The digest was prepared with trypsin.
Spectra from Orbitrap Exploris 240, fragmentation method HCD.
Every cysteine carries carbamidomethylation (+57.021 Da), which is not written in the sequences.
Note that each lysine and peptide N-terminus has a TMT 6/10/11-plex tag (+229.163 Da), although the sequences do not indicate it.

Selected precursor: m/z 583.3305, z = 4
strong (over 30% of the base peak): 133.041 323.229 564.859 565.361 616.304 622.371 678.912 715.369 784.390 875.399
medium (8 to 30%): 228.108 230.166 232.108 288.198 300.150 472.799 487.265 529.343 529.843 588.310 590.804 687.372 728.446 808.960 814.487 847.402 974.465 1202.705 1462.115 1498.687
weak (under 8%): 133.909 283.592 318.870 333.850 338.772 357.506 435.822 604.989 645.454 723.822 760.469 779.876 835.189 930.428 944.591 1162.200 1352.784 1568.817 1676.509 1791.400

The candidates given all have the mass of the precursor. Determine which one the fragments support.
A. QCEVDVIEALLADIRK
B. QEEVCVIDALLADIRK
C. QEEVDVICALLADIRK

It's B: QEEVCVIDALLADIRK.

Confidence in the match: probable, 90%
Fragment ions:
y3 +IRK 645.454
y3^2+ 323.229
y4 +D 760.469
y6 +LA 944.591
y6^2+ 472.799
y7^2+ +L 529.343
y8^2+ +A 564.859
y9^2+ +D 622.371
y10^2+ +I 678.912
y11^2+ +V 728.446
b2 +QE 487.265
b3 +E 616.304
b4 +V 715.369
b5 +C 875.399
b6 +V 974.465
y5-NH3 814.487
a3 588.310
a4 687.372
a5 847.402
internal IDA 300.150
imm C(cam) 133.041
cleaved tag 230.166
y8^2+ iso1 565.361